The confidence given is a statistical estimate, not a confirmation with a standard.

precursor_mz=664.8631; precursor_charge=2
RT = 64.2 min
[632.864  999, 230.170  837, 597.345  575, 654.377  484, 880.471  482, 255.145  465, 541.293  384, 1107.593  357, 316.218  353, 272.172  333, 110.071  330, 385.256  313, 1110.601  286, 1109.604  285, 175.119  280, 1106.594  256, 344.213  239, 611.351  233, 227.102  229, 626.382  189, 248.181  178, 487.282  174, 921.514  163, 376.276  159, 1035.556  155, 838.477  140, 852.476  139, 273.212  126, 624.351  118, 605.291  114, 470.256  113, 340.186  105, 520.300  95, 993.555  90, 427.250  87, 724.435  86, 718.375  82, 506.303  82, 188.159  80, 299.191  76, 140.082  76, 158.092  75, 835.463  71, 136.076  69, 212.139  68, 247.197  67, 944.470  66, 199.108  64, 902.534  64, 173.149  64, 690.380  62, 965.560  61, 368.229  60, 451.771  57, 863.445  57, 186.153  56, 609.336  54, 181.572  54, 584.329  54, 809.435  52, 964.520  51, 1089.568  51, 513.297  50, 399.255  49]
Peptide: [TMT6plex]-NM[Oxidation]NLPEIPR
Estimated confidence: 0.99
Modified residues: a TMT 6/10/11-plex tag on the N-terminus and oxidation on M2
Monoisotopic mass: 1327.7121 Da
Precursor error: -0.3 ppm
Bond coverage: 7 of 8
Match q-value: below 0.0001
Precursor neutral mass: 1327.712 Da
Peak assignments:
ion	m/z
y(1)+	175.12
y(2)+	272.17
y(3)+	385.26
y(5)+	611.35
y(6)+	724.44
y(7)+	838.48
b(1)+	344.21
b(3)+	605.29
b(4)+	718.38
b(6)+	944.47
y(1)-NH3+	158.09
y(2)-NH3+	255.15
y(3)-NH3+	368.23
y(8)-CH4SO+	921.51
b(2)-CH4SO+	427.25
b(3)-CH4SO+	541.29
b(4)-CH4SO+	654.38
b(6)-CH4SO+	880.47
b(7)-CH4SO+	993.56
a(1)+	316.22
a(4)+	690.38
p-CH4SO++	632.86
LPE internal	340.19
whole tag	230.17

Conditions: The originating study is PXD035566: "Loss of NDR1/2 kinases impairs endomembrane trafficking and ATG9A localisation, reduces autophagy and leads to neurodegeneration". The sample is from Mus musculus. Experimental condition: strain: C57BL/6J background; material: hippocampus; time: postnatal day 20; extract: total proteome (phospho-enrichment flow-through), high-pH reversed-phase fraction; tmt mix: 5 control and 5 Ndr1/2 double knockout hippocampi; fraction: high-pH fraction 4. Digestion enzyme: trypsin. Spectra were acquired by HCD fragmentation; the instrument was Orbitrap Eclipse.